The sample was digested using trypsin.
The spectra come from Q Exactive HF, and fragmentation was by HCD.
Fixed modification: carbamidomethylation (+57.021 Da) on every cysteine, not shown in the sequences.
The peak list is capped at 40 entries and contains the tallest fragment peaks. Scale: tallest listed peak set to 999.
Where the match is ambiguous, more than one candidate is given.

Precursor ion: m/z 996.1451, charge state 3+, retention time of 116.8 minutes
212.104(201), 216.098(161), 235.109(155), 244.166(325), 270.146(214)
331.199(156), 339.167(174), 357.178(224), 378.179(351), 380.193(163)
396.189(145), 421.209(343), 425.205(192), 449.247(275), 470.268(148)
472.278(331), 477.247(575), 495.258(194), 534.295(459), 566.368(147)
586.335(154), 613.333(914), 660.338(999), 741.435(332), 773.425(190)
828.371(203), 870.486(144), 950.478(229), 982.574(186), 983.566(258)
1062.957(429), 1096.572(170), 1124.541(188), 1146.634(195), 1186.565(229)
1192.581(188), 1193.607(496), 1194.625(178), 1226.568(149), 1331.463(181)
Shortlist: {"SSQSIVHTNGNTYLEWYLQKPGQSPK with an aluminium ion in place of three protons (+23.958 Da) (unlocalised)": "tentative"}
Measured neutral mass: 2985.413 Da
Explained peaks: 244.17 (y2+); 331.20 (y3+); 613.33 (y6+); 741.44 (y7+); 982.57 (y9+); 1124.54 (y19++); 1226.57 (b12+); 828.37 (b15++)